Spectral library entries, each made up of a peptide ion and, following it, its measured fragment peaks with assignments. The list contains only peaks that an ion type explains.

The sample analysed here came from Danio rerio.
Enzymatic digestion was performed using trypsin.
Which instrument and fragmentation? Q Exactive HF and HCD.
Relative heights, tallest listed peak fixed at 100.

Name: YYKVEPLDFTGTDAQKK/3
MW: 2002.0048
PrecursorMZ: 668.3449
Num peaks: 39
120.081 96 imm F
129.103 68 y1-18
130.086 15 y1-17
136.076 100 imm Y
147.113 24 y1
159.076 6 internal TG
249.124 7 internal FT
275.208 11 y2
299.140 52 a2
327.134 11 b2
357.214 10 internal KVE
374.206 13 y7^2+
390.700 12 b6^2+
415.724 9 y8-18^2+
424.729 16 y8^2+
455.225 9 b3
474.307 11 y4
498.267 9 y9^2+
504.758 12 b8^2+
536.285 8 b4-18
554.296 12 b4
589.333 14 y5
660.840 28 y12^2+
683.341 36 b5
690.378 12 y6
716.361 11 y13-18^2+
729.401 12 y7-18
747.403 89 y7
774.905 13 y14^2+
780.390 8 b6
830.439 18 y8-18
838.952 24 y15^2+
848.447 56 y8
893.480 7 b7
995.512 24 y9
1008.507 42 b8
1110.539 30 y10
1155.565 8 b9
1320.678 9 y12
Estimated probability: 99%